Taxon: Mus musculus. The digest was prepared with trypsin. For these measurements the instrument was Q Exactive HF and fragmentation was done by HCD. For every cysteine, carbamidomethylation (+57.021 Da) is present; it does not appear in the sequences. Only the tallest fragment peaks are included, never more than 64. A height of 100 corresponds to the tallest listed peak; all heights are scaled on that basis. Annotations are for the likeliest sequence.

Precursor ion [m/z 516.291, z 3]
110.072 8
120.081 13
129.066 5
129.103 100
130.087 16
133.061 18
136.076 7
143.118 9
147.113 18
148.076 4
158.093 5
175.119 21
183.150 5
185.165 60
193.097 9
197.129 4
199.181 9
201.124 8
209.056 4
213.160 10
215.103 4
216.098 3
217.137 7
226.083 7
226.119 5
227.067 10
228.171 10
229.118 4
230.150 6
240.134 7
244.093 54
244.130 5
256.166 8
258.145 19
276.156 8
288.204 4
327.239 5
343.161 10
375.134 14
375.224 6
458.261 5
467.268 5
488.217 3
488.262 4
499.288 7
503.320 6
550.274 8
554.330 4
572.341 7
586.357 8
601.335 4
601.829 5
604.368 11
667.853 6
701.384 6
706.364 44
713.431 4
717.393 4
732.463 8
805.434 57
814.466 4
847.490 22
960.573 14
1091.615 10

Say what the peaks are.
y1-H2O+ = 129.103, a2+ = 185.165, y7+ = 847.490, y2-H2O+ = 258.145, y1+ = 147.113, y1-NH3+ = 130.087, y8+ = 960.573, internal DQM = 375.134, y5+ = 604.368, internal VDQ = 343.161, y9+ = 1091.615, b2+ = 213.160, y6+ = 732.463, y2+ = 276.156, y5-H2O+ = 586.357, y11++ = 667.853, y3+ = 375.224, y4+ = 503.320, y10-NH3++ = 601.829, internal IDKT = 458.261, y12++ = 717.393, y10-H2O++ = 601.335, internal DQMI = 488.217

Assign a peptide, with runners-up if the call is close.
LVDQMIDKTKVEK, high

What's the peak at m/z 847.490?
It is y7+ at m/z 847.490: the last 7 residues (DKTKVEK), charge 1+.

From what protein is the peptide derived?
Protein diaphanous homolog 1 (Diaph1, O08808), residues 455 to 467.